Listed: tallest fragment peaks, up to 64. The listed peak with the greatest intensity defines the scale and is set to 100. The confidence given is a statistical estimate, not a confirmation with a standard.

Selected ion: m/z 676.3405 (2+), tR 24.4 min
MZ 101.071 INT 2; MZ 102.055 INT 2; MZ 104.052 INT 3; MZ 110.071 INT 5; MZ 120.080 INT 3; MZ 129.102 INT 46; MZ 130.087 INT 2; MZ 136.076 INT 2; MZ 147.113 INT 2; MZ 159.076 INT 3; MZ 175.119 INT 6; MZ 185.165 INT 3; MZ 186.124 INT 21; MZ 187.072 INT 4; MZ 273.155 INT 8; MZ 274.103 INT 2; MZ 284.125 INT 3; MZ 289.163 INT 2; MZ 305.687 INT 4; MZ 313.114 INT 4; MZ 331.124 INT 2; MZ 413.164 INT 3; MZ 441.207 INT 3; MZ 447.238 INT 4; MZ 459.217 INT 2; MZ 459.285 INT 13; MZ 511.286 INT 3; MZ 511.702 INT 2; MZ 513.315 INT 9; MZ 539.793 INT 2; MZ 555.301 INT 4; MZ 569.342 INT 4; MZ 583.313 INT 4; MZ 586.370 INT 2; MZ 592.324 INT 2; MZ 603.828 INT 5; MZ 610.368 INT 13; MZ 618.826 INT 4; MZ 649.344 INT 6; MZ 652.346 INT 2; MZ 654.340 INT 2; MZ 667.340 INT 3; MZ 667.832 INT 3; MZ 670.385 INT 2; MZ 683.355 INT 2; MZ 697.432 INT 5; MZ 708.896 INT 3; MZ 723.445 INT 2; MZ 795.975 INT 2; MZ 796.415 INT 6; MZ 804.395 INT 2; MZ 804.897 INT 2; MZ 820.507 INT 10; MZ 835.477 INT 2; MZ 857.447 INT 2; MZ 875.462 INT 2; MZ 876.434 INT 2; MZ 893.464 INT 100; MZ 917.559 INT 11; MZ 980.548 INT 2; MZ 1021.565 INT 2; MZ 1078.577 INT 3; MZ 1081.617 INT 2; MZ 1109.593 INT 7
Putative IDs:
#1 DASGKPFGGFVGGR, probability 0.99
PTMs: none; Theoretical neutral mass: 1350.6680 Da; Explained intensity: 52%; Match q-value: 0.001; From protein: Thioredoxin domain (Amuc_0147, B2ULU7); Position in protein: 115-128; Taxon: Akkermansia muciniphila; Measured neutral mass: 1350.666 Da; Cleavage: one end was not made by the enzyme; Residues the ladder does not order: G9-V11
Matched peaks: F immonium 120.080, a2 159.076, y1 175.119, int. GK 186.124, b2 187.072, int. SGK 273.155, b3 274.103, y3 289.163, b4-H2O 313.114, b4 331.124, b5-H2O 441.207, y9²⁺ 447.238, b5 459.217, y10²⁺ 511.286, y11²⁺ 539.793, y12²⁺ 583.313, y6 592.324, y13²⁺ 618.826, y7 649.344, p-H2O²⁺ 667.340, p-NH3²⁺ 667.832, y8 796.415, y9-NH3 876.434, y9 893.464, y10 1021.565, y11 1078.577

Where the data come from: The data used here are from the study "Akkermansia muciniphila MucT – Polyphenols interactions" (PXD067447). Origin (species): Akkermansia muciniphila ATCC BAA-835. Sample conditions: strain: MucT (ATCC BAA-835); material: cells; medium: basal medium; treatment: vehicle control; time: 21 h. enzyme=trypsin. Tandem mass spectra were obtained on Orbitrap Exploris 480 by means of HCD fragmentation.